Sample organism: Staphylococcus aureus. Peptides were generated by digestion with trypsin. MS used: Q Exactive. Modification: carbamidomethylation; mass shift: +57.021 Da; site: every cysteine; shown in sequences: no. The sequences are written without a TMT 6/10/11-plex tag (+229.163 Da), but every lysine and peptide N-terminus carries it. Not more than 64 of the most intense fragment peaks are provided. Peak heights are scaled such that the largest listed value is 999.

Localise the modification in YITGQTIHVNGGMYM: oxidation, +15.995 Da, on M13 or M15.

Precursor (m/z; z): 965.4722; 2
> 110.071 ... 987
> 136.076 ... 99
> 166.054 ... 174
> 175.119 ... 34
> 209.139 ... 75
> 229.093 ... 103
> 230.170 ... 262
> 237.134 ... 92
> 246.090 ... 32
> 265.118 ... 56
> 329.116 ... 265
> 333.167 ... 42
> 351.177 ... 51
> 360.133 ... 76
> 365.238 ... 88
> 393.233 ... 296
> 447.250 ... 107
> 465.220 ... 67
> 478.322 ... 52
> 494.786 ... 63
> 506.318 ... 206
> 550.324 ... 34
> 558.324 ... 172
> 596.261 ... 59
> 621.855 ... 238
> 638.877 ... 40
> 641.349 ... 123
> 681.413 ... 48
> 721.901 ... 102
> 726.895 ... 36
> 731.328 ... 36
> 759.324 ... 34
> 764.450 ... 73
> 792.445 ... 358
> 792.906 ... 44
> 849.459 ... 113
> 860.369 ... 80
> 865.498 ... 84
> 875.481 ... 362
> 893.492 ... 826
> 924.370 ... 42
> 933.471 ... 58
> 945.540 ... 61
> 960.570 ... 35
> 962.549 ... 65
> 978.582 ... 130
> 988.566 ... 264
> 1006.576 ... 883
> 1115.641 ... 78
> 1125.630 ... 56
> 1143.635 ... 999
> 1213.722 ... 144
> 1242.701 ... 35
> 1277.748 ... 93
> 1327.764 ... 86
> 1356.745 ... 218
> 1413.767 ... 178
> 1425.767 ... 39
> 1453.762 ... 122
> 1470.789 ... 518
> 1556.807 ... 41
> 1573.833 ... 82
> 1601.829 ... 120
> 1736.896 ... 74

The modification is on M15: YITGQTIHVNGGMYM[Oxidation]. The ions y1 at 166.054, y2 at 329.116 and b13 at 1601.829 fit M15 and not M13.

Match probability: 99%
Interpreted peaks: [(110.07, "imm H"), (136.08, "imm Y"), (166.05, "y1"), (209.14, "int. HV-CO"), (229.09, "int. NGG"), (230.17, "tag ion"), (237.13, "int. HV"), (246.09, "int. GGM"), (265.12, "y2-CH4SO"), (329.12, "y2"), (351.18, "int. HVN"), (360.13, "int. NGGM"), (365.24, "a1"), (393.23, "b1"), (478.32, "a2"), (506.32, "b2"), (621.86, "b9^2"), (726.90, "b12-H2O^2"), (764.45, "a5"), (792.45, "b5"), (792.91, "b13-NH3^2"), (860.37, "y8-CH4SO"), (865.50, "a6"), (875.48, "b6-H2O"), (893.49, "b6"), (924.37, "y8"), (933.47, "prec-CH4SO^2"), (978.58, "a7"), (988.57, "b7-H2O"), (1006.58, "b7"), (1115.64, "a8"), (1125.63, "b8-H2O"), (1143.64, "b8"), (1242.70, "b9"), (1356.75, "b10"), (1413.77, "b11"), (1453.76, "b12-NH3"), (1470.79, "b12"), (1573.83, "a13"), (1601.83, "b13")]